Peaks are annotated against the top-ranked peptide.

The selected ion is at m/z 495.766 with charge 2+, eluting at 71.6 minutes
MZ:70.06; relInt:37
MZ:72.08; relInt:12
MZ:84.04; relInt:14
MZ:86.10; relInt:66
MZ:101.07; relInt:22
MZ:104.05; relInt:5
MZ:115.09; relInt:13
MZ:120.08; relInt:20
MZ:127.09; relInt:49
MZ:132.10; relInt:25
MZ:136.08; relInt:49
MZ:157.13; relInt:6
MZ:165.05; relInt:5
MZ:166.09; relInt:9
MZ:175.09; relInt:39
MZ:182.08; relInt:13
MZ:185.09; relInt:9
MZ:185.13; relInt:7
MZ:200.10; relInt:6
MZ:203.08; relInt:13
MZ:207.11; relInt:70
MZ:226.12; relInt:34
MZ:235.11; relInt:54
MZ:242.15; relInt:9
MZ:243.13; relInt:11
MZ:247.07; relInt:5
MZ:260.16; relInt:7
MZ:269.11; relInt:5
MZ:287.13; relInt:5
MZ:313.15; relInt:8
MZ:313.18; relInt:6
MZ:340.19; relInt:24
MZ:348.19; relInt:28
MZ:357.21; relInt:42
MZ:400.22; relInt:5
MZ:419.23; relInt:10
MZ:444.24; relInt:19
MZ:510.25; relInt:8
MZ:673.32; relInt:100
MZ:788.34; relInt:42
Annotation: 132.10 (y1 +L), 260.16 (y2 +Q), 357.21 (y3 +P), 444.24 (y4 +S), 235.11 (b2 +AY), 348.19 (b3 +L), 419.23 (b4 +A), 242.15 (y2-H2O), 243.13 (y2-NH3), 340.19 (y3-NH3), 207.11 (a2), 157.13 (int. LA-CO), 185.09 (int. SP), 185.13 (int. LA), 200.10 (int. AQ), 226.12 (int. PQ), 287.13 (int. AQS), 313.15 (int. QSP), 400.22 (int. LAQS), 70.06 (imm P), 84.04 (imm Q-NH3), 86.10 (imm L/I), 101.07 (imm Q), 136.08 (imm Y)
Assignment: AYLAQSPQL
ID confidence: 0.99
PTMs: none
Formula: C45H71N11O14
Calculated mass: 989.5182 Da
Source protein: Aspartate--tRNA ligase, cytoplasmic (DARS1, P14868)
Location: 244-252
Taxon: Homo sapiens
Neutral mass: 989.517 Da

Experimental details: Source species: Homo sapiens. Sample conditions: extract: MHC class I immunoprecipitated peptides. The spectra come from peptides that were not subjected to protease digestion. For these measurements the instrument was orbitrap.